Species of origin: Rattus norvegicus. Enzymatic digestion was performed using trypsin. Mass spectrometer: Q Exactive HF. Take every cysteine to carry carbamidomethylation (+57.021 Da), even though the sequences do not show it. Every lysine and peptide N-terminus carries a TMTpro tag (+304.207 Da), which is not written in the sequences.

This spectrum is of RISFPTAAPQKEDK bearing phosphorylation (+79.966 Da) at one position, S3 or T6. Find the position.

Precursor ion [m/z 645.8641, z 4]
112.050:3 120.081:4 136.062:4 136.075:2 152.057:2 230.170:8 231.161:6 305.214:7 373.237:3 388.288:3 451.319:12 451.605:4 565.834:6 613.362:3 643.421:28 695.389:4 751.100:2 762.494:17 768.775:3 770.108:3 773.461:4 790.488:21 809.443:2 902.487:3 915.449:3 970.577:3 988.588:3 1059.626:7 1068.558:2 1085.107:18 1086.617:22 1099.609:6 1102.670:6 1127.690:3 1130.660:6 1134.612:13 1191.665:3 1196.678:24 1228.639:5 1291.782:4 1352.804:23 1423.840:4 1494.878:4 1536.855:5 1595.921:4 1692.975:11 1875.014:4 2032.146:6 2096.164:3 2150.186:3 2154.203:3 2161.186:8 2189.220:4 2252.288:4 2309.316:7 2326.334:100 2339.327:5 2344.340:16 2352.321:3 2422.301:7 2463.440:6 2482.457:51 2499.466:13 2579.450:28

Result: site S3, RIS(+79.97)FPTAAPQKEDK. Agreement with y9 at 1595.921 and y10 at 1692.975 is found for S3 but not for T6.

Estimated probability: 99%
Peak annotations: y1 = 451.319, y3 = 695.389, y4 = 1127.690, y6 = 1352.804, y6+++ = 451.605, y7 = 1423.840, y8 = 1494.878, y9 = 1595.921, y10 = 1692.975, b1++ = 231.161, b8 = 1228.639, b3-H3PO4 = 643.421, b4-H3PO4 = 790.488, b6-H3PO4 = 988.588, b6-H2O = 1068.558, b7-H3PO4 = 1059.626, b8-H3PO4 = 1130.660, b8-H3PO4++ = 565.834, b13-H3PO4 = 2032.146, int. PQKED = 902.487, imm. F = 120.081, cleaved tag = 305.214